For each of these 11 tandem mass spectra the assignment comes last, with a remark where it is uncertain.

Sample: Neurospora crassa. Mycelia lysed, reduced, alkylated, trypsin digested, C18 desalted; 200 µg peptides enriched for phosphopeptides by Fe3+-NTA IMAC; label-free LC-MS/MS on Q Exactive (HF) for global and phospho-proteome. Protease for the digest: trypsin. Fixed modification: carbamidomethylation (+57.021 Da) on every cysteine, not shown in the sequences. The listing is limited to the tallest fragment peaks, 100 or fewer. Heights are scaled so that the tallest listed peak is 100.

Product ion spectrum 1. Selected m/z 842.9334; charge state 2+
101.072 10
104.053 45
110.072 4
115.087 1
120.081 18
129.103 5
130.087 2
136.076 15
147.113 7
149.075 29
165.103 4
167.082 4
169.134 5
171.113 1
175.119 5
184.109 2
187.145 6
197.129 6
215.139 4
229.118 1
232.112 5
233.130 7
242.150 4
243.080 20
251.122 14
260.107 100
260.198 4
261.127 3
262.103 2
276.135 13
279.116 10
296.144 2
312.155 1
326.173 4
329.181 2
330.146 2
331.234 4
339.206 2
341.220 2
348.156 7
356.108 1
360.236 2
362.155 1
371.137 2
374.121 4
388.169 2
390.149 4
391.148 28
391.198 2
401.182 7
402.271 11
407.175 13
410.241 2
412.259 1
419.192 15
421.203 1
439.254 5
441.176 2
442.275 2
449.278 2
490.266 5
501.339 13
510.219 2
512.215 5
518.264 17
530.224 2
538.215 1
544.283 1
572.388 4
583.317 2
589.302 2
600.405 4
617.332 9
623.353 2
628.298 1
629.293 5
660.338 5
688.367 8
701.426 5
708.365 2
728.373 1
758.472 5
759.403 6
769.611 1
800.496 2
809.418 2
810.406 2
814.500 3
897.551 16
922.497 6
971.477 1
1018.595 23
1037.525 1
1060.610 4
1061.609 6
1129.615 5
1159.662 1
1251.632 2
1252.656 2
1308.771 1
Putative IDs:
1. MQMFQPYSAVVAALK at M+1 (0.98)
Mods: none
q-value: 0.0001
Protein match: RNA-binding La domain-containing protein (NCU08295, Q7SA91)
Fragment ions: 260.107 -> b2, 104.053 -> imm. M, 391.148 -> b3, 1018.595 -> y10, 243.080 -> b2-NH3, 120.081 -> imm. F, 518.264 -> internal PYSAV, 136.076 -> imm. Y, 419.192 -> internal PYSA, 251.122 -> internal MF-CO, 407.175 -> internal QMF, 276.135 -> internal FQ, 501.339 -> y5, 402.271 -> y4, 101.072 -> imm. Q, 279.116 -> internal MF, 617.332 -> internal PYSAVV, 348.156 -> internal PYS, 147.113 -> y1, 758.472 -> y8, 129.103 -> y1-H2O, 232.112 -> a2, 1129.615 -> y11-NH3, 600.405 -> y6, 260.198 -> y2, 242.150 -> internal VAA, 374.121 -> b3-NH3, 331.234 -> y3, 341.220 -> internal AVVA, 330.146 -> internal PYS-H2O, 130.087 -> y1-NH3, 510.219 -> a4, 538.215 -> b4, 171.113 -> internal AV

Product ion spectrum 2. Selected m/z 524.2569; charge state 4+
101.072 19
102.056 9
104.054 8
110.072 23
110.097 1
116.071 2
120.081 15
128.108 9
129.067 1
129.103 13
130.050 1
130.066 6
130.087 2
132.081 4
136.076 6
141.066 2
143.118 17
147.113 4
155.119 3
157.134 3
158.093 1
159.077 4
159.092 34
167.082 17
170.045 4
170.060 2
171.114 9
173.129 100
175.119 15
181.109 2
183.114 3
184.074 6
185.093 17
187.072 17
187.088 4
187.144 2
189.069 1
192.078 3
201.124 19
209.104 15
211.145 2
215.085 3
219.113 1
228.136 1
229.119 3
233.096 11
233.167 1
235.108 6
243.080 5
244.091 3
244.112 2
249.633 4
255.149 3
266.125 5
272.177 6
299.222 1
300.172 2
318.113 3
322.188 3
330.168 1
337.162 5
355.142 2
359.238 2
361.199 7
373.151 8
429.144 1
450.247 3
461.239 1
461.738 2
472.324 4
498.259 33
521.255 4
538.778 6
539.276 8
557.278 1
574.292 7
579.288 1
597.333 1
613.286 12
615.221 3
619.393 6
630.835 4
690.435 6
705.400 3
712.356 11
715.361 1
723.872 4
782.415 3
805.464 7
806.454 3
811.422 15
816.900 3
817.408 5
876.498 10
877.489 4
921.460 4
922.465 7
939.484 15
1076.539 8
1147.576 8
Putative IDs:
1. TVEMGEWIAHQVVDHWR at M+1 (0.99)
Mods: none
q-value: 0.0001
Protein match: MOB-2A (mob-2a, V5IQ02)
Fragment ions: 173.129 -> a2, 159.092 -> imm. W, 498.259 -> y3, 110.072 -> imm. H, 201.124 -> b2, 101.072 -> imm. Q, 187.072 -> internal GE, 209.104 -> internal AH, 939.484 -> y7, 811.422 -> y6, 175.119 -> y1, 613.286 -> y4, 712.356 -> y5, 102.056 -> imm. E, 1076.539 -> y8, 539.276 -> y8++ isotope, 104.054 -> imm. M, 1147.576 -> y9, 373.151 -> internal GEW, 361.199 -> y2, 922.465 -> y7-NH3, 574.292 -> y9++, 538.778 -> y8++, 272.177 -> internal WI-CO, 266.125 -> internal HQ, 337.162 -> internal AHQ, 817.408 -> y13++ isotope, 159.077 -> internal GE-CO, 723.872 -> y11++, 921.460 -> y7-H2O, 630.835 -> y10++, 249.633 -> y3++, 229.119 -> internal VE, 318.113 -> internal EMG, 322.188 -> internal IAH, 816.900 -> y13++, 450.247 -> internal IAHQ, 183.114 -> b2-H2O, 355.142 -> internal GEW-H2O, 300.172 -> internal WI, 181.109 -> internal AH-CO, 461.738 -> y7-NH3++, 715.361 -> y11-NH3++, 330.168 -> b3, 461.239 -> y7-H2O++, 158.093 -> y1-NH3, 189.069 -> internal MG, 228.136 -> internal QV

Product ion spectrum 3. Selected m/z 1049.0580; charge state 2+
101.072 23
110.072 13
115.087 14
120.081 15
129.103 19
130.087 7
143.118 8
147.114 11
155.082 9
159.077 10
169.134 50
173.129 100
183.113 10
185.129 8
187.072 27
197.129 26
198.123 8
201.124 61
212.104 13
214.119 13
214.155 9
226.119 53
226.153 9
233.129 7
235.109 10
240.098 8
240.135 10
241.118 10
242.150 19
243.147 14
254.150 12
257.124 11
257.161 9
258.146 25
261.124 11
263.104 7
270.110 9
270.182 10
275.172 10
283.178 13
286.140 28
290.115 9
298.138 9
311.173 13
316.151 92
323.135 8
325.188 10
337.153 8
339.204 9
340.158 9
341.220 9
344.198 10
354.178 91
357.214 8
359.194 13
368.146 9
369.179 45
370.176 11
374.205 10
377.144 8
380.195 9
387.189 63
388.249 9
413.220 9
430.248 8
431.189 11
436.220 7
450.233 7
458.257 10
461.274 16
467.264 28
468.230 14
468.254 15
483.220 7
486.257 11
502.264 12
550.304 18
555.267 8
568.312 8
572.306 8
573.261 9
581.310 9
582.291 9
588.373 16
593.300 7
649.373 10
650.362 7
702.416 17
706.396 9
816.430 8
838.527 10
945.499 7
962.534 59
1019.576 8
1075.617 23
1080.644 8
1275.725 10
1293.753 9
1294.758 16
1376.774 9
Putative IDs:
1. DFGGPVFTSILPYLQSNLK at M+1 (0.90)
Mods: none
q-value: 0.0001
Protein match: Importin beta-2 subunit (NCU03690, Q1K804)
Fragment ions: 962.534 -> y8, 101.072 -> imm. Q, 1075.617 -> y9, 129.103 -> y1-H2O, 702.416 -> y6, 461.274 -> y4, 120.081 -> imm. F, 147.114 -> y1, 1275.725 -> y11, 235.109 -> a2, 573.261 -> b6, 1376.774 -> y12, 555.267 -> b6-H2O, 572.306 -> y5-NH3, 357.214 -> y3-NH3, 377.144 -> b4, 945.499 -> y8-NH3, 263.104 -> b2, 130.087 -> y1-NH3

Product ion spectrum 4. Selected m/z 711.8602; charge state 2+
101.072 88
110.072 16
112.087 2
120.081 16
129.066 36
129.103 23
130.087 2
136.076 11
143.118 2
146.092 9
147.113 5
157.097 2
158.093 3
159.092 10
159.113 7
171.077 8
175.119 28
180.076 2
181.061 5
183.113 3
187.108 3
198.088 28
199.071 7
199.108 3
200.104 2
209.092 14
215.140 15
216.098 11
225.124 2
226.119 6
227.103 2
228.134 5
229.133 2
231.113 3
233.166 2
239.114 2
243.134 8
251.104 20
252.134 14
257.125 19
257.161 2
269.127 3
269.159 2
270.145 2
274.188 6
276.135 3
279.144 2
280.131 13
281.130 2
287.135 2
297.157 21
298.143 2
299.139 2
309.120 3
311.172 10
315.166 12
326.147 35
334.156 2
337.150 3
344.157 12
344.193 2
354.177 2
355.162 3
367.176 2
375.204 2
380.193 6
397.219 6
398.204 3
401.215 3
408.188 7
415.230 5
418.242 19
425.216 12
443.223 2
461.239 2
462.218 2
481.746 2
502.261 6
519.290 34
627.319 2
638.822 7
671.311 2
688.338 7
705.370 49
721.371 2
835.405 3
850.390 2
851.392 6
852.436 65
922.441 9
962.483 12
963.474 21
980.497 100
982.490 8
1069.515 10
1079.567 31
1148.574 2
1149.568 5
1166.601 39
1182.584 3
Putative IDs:
1. GAQSVQFWTGSVR (0.99)
Mods: none
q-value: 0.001
Protein match: Uncharacterized protein (NCU09693, V5IL77)
Fragment ions: 980.497 -> y8, 101.072 -> a2, 852.436 -> y7, 705.370 -> y6, 1166.601 -> y10, 129.066 -> b2, 326.147 -> b4-H2O, 519.290 -> y5, 1079.567 -> y9, 198.088 -> internal QS-H2O, 175.119 -> y1, 963.474 -> y8-NH3, 297.157 -> internal QSV-H2O, 257.125 -> b3, 418.242 -> y4, 120.081 -> imm. F, 962.483 -> y8-H2O, 344.157 -> b4, 425.216 -> b5-H2O, 315.166 -> internal QSV, 216.098 -> internal QS, 159.092 -> imm. W, 688.338 -> y6-NH3, 159.113 -> internal SV-CO, 638.822 -> y11-H2O++, 502.261 -> y5-NH3, 274.188 -> y2, 228.134 -> internal VQ, 1149.568 -> y10-NH3, 415.230 -> a5, 835.405 -> y7-NH3, 401.215 -> y4-NH3, 187.108 -> internal SV, 269.127 -> internal AQS-H2O, 158.093 -> y1-NH3, 276.135 -> internal QF, 443.223 -> b5, 334.156 -> internal FW, 257.161 -> y2-NH3, 375.204 -> internal VQF, 239.114 -> b3-H2O, 112.087 -> imm. R-NH3, 200.104 -> internal AQ, 229.133 -> a3, 462.218 -> internal QFW, 287.135 -> internal AQS, 481.746 -> y8-H2O++, 344.193 -> y3-NH3

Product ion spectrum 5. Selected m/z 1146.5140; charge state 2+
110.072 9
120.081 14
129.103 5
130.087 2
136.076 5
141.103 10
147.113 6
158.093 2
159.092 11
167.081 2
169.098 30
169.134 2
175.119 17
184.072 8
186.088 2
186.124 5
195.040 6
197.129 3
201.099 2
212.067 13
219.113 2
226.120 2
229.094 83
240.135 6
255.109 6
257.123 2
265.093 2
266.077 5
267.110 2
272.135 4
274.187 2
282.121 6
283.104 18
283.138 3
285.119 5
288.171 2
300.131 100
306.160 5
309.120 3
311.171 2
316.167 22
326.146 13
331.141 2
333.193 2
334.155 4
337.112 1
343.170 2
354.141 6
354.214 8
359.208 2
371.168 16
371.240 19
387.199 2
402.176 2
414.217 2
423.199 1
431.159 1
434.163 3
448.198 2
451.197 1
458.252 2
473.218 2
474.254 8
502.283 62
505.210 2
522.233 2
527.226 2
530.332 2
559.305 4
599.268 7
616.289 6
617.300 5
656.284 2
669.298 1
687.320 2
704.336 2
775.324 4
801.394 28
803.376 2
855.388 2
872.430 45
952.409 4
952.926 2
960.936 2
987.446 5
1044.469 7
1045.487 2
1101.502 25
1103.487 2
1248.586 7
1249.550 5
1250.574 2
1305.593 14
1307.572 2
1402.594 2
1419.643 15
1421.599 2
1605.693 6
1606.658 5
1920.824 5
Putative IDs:
1. NNAAPAFWNGFGGDAPSDMPVR at M+1 (0.99)
Mods: none
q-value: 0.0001
Protein match: cAMP-dependent protein kinase regulatory subunit (mcb, Q01386)
Fragment ions: 300.131 -> b3, 229.094 -> b2, 502.283 -> y4, 872.430 -> y8, 169.098 -> internal AP, 801.394 -> y7, 1101.502 -> y11, 316.167 -> internal PAF, 371.240 -> y3, 283.104 -> b3-NH3, 175.119 -> y1, 371.168 -> b4, 1419.643 -> y14, 120.081 -> imm. F, 1305.593 -> y13, 212.067 -> b2-NH3, 159.092 -> imm. W, 141.103 -> internal AP-CO, 354.214 -> y3-NH3, 1248.586 -> y12, 1044.469 -> y10, 616.289 -> internal PAFWN, 354.141 -> b4-NH3, 240.135 -> internal AAP, 1605.693 -> y15, 282.121 -> b3-H2O, 987.446 -> y9, 306.160 -> internal FW-CO, 617.300 -> y5, 1920.824 -> b19, 272.135 -> a3, 334.155 -> internal FW, 952.409 -> y18-NH3++, 197.129 -> internal PV, 522.233 -> b6-NH3, 687.320 -> y6-NH3, 186.088 -> internal NA, 448.198 -> internal FWN, 704.336 -> y6, 1402.594 -> b14-NH3, 960.936 -> y18++, 219.113 -> internal AF, 311.171 -> internal AAPA, 257.123 -> internal NAA, 855.388 -> b8-NH3, 274.187 -> y2, 201.099 -> a2, 169.134 -> internal PV-CO, 158.093 -> y1-NH3, 343.170 -> a4, 451.197 -> b5-NH3, 431.159 -> internal PSDM, 669.298 -> b7-NH3

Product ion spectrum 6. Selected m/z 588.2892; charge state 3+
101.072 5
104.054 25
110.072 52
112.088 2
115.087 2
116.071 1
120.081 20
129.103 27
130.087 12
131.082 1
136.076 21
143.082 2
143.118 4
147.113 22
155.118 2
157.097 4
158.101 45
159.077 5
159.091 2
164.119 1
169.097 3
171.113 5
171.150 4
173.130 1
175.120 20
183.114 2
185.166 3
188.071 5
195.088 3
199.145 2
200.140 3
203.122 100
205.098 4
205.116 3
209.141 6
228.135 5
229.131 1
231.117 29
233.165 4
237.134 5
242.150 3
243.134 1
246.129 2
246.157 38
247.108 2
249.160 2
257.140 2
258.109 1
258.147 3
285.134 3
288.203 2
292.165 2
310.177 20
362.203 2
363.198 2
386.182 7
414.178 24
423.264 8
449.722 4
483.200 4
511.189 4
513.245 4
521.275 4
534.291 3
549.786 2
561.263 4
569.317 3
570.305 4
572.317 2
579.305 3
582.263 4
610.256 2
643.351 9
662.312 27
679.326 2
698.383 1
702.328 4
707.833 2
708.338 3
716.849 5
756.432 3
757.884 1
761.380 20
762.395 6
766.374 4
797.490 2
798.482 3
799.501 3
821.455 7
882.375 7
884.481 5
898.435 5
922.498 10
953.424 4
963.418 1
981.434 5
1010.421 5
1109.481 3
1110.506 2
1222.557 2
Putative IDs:
1. MVVGSGDGHTGNVQLYK at M+1 (0.90)
Mods: none
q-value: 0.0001
Protein match: beta-fructofuranosidase (inv, Q1K7I2)
Fragment ions: 203.122 -> a2, 110.072 -> imm. H, 231.117 -> b2, 129.103 -> y1-H2O, 104.054 -> imm. M, 147.113 -> y1, 136.076 -> imm. Y, 310.177 -> y2, 130.087 -> y1-NH3, 922.498 -> y8, 423.264 -> y3, 821.455 -> y7, 716.849 -> y14++, 101.072 -> imm. Q, 159.077 -> internal TG, 228.135 -> internal VQ, 766.374 -> y15++, 157.097 -> internal VG, 513.245 -> b6-H2O, 521.275 -> y9-H2O++, 171.150 -> internal VV-CO, 708.338 -> y14-NH3++, 242.150 -> internal QL, 195.088 -> internal GH, 200.140 -> internal VQ-CO, 534.291 -> y4-NH3, 679.326 -> y13-H2O++, 292.165 -> y2-H2O, 199.145 -> internal VV, 549.786 -> y10-H2O++, 707.833 -> y14-H2O++, 131.082 -> internal TG-CO

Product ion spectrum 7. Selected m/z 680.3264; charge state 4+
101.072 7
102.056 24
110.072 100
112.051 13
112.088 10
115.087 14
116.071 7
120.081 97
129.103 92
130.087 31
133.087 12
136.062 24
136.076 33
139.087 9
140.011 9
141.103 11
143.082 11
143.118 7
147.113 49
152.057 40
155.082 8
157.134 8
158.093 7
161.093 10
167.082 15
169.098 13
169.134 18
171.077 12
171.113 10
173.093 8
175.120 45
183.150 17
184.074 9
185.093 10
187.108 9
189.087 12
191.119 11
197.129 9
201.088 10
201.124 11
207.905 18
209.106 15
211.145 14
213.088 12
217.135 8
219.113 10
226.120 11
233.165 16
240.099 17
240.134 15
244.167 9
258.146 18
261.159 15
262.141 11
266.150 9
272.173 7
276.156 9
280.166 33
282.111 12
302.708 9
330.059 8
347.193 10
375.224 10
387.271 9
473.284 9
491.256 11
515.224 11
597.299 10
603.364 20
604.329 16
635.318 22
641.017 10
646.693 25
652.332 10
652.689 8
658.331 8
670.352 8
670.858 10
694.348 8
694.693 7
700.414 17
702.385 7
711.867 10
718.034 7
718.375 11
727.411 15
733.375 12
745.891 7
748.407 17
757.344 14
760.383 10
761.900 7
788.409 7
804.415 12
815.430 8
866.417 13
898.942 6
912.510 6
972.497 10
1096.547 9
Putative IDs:
1. TSSPLAHFESRPLVS[Phospho]SHAESGLAEK at M+1 (0.45)
2. TSSPLAHFESRPLVSS[Phospho]HAESGLAEK at M+1 (0.25)
3. TSS[Phospho]PLAHFESRPLVSSHAESGLAEK at M+1 (0.15)
Too few site-determining ions to place the modification firmly.
Protein match: COPII coat assembly protein sec16 (sec16, Q9HEC9)
Fragment ions, assuming the first: 110.072 -> imm. H, 120.081 -> imm. F, 129.103 -> y1-H2O, 147.113 -> y1, 130.087 -> y1-NH3, 102.056 -> imm. E, 258.146 -> y2-H2O, 604.329 -> y6, 804.415 -> y8, 733.375 -> y7, 189.087 -> b2, 171.077 -> b2-H2O, 347.193 -> y3, 161.093 -> a2, 112.088 -> imm. R-NH3, 276.156 -> y2, 694.348 -> b7, 761.900 -> b14++

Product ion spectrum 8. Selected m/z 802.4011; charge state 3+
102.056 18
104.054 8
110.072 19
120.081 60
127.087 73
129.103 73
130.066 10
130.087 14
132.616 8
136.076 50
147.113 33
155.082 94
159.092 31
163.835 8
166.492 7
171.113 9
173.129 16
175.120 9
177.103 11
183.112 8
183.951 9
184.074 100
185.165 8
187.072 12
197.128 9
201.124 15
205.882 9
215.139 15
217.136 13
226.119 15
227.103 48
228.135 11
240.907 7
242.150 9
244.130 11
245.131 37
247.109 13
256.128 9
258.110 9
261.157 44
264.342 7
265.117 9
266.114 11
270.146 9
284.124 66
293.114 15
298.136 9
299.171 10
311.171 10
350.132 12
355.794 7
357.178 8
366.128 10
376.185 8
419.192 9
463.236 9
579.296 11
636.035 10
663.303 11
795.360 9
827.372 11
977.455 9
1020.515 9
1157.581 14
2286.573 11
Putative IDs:
1. GPEYEGAVIALFHLLMTWDNK at M+1 (0.90)
Mods: none
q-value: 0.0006
Protein match: Protein transport protein SEC61 subunit alpha (sec-61, Q870W0)
Fragment ions: 155.082 -> b2, 129.103 -> y1-H2O, 127.087 -> a2, 284.124 -> b3, 120.081 -> imm. F, 136.076 -> imm. Y, 227.103 -> internal PE, 261.157 -> y2, 245.131 -> internal LM, 147.113 -> y1, 159.092 -> imm. W, 110.072 -> imm. H, 102.056 -> imm. E, 293.114 -> internal EY, 130.087 -> y1-NH3, 1157.581 -> y9, 217.136 -> internal LM-CO, 187.072 -> internal EG, 228.135 -> internal GAV, 266.114 -> b3-H2O, 663.303 -> y5, 579.296 -> y9++, 244.130 -> y2-NH3, 1020.515 -> y8, 171.113 -> internal AV, 256.128 -> a3, 265.117 -> internal EY-CO, 258.110 -> internal EGA, 104.054 -> imm. M, 376.185 -> y3, 357.178 -> internal EGAV

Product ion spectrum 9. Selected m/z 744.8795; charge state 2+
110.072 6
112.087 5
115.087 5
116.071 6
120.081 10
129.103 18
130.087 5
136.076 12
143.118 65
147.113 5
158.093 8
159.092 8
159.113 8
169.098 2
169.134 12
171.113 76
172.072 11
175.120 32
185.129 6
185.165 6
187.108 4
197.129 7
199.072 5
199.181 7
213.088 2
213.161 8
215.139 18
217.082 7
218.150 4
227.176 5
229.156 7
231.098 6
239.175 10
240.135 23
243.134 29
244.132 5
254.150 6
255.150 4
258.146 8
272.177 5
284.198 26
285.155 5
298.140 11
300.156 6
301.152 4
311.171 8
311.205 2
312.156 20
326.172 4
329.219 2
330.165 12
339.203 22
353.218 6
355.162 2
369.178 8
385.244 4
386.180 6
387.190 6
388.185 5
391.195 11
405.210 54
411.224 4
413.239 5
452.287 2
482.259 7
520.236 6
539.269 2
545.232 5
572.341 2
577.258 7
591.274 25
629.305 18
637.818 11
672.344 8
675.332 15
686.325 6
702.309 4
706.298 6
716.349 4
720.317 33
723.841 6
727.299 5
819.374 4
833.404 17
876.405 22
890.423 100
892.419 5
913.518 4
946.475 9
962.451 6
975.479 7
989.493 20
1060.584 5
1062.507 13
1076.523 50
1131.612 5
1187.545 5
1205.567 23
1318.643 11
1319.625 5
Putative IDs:
1. AVLESVGIEADSE[Methyl]R (0.85)
Mods: methylation on E13
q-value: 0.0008
Protein match: 60S acidic ribosomal protein P2 (NCU00979, Q7SGE3)
Fragment ions: 890.423 -> y8, 171.113 -> b2, 143.118 -> a2, 405.210 -> y3, 1076.523 -> y10, 720.317 -> y6, 175.120 -> y1, 243.134 -> internal LE, 284.198 -> b3, 591.274 -> y5, 1205.567 -> y11, 989.493 -> y9, 312.156 -> internal LES-H2O, 215.139 -> internal LE-CO, 833.404 -> y7, 330.165 -> internal LES, 1318.643 -> y12, 213.161 -> internal VL, 158.093 -> y1-NH3, 159.113 -> internal SV-CO, 482.259 -> b5-H2O, 217.082 -> internal ES, 185.165 -> internal VL-CO, 300.156 -> internal GIE, 231.098 -> internal SE[Methyl], 520.236 -> y4, 199.072 -> internal ES-H2O, 413.239 -> b4, 388.185 -> y3-NH3, 112.087 -> imm. R-NH3, 1187.545 -> y11-H2O, 244.132 -> internal SVG, 301.152 -> y2-NH3, 385.244 -> a4, 187.108 -> internal SV, 702.309 -> y6-H2O, 169.098 -> internal SV-H2O, 213.088 -> internal SE[Methyl]-H2O

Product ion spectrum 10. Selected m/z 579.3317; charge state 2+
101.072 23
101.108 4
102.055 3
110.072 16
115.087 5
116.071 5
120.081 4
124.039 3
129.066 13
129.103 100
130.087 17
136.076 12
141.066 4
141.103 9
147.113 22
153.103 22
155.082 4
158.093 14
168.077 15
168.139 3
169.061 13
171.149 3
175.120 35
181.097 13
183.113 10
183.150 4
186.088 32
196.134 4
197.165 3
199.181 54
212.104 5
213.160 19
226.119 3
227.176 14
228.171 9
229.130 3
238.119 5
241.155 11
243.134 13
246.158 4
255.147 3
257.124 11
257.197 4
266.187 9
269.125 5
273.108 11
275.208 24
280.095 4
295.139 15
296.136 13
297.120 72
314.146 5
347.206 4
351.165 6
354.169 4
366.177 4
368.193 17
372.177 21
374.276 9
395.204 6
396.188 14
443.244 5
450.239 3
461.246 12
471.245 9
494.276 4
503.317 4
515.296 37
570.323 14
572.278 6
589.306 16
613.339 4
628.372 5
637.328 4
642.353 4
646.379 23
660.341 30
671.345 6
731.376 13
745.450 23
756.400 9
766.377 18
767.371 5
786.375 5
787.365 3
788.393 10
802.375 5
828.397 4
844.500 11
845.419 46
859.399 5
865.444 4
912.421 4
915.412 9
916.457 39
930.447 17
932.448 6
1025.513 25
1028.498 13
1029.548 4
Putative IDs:
1. QGQVVE[Methyl]EVKK (0.90)
Mods: methylation on E6
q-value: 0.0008
Protein match: 40S ribosomal protein S8 (NCU08500, V5IPM8)
Fragment ions: 129.103 -> y1-H2O, 297.120 -> b3-NH3, 515.296 -> y9++, 186.088 -> b2, 275.208 -> y2, 101.072 -> a1, 646.379 -> y5, 745.450 -> y6, 147.113 -> y1, 372.177 -> internal VE[Methyl]E, 766.377 -> b7-H2O, 130.087 -> y1-NH3, 168.077 -> b2-H2O, 396.188 -> b4-NH3, 570.323 -> prec-H2O++, 158.093 -> a2, 296.136 -> b3-H2O, 169.061 -> b2-NH3, 844.500 -> y7, 471.245 -> internal VVE[Methyl]E, 374.276 -> y3, 395.204 -> b4-H2O, 628.372 -> y5-H2O, 314.146 -> b3, 767.371 -> b7-NH3, 257.197 -> y2-H2O, 865.444 -> b8-H2O, 503.317 -> y4, 101.108 -> imm. K, 494.276 -> b5-H2O, 637.328 -> b6-H2O, 354.169 -> internal VE[Methyl]E-H2O, 102.055 -> imm. E

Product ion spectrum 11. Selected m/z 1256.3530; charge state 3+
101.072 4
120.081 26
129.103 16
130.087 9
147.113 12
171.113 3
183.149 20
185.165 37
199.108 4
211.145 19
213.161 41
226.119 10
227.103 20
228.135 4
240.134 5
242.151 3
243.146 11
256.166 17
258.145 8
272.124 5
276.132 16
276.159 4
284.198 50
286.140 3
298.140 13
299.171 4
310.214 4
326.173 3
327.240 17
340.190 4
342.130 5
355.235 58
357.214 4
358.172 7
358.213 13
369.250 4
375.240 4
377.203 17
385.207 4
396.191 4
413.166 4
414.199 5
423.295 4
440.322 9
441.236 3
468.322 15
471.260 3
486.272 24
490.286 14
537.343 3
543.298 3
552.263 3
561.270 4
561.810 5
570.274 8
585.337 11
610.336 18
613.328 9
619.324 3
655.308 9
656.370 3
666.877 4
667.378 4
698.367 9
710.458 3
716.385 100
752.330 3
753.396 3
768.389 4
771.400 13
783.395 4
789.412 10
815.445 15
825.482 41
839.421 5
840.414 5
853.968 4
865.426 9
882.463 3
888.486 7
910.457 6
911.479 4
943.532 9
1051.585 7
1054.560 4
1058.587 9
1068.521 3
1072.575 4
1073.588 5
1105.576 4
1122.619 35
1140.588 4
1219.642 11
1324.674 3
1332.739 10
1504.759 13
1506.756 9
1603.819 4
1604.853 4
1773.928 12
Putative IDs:
1. VIAAINKDPEAPIFQVADVGLVGDLFEKVPELTEK at M+2 (0.98)
Mods: none
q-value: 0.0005
Protein match: Probable electron transfer flavoprotein subunit alpha (NCU08004, Q7RVY2)
Fragment ions: 716.385 -> y6, 355.235 -> b4, 284.198 -> b3, 825.482 -> b8, 213.161 -> b2, 185.165 -> a2, 1122.619 -> b11, 120.081 -> imm. F, 486.272 -> internal PIFQ, 183.149 -> internal PI-CO, 227.103 -> internal PE, 211.145 -> internal PI, 610.336 -> b12++, 377.203 -> y3, 256.166 -> internal IAA, 327.240 -> a4, 129.103 -> y1-H2O, 276.132 -> internal FQ, 468.322 -> b5, 815.445 -> y7, 490.286 -> y4, 358.213 -> internal PIF, 298.140 -> internal PEA, 1773.928 -> y16, 147.113 -> y1, 585.337 -> internal PIFQV, 1219.642 -> y10, 243.146 -> internal NK, 1332.739 -> b13, 943.532 -> y8, 440.322 -> a5, 698.367 -> y6-H2O, 130.087 -> y1-NH3, 258.145 -> y2-H2O, 570.274 -> internal PELTE, 358.172 -> internal NKD, 1051.585 -> b10, 561.810 -> b11++, 272.124 -> internal DVG, 414.199 -> internal QVAD, 342.130 -> internal DPE, 667.378 -> b13++ isotope, 385.207 -> internal VADV, 101.072 -> imm. Q, 299.171 -> internal AIN, 413.166 -> internal DPEA, 666.877 -> b13++, 276.159 -> y2, 357.214 -> internal EKV, 1072.575 -> y9, 853.968 -> b16++, 1105.576 -> b11-NH3, 228.135 -> internal IN, 369.250 -> internal IAAI, 1054.560 -> y9-H2O, 199.108 -> internal PE-CO, 171.113 -> internal VA, 710.458 -> b7, 441.236 -> internal PELT, 619.324 -> y5, 286.140 -> internal VAD, 326.173 -> internal VPE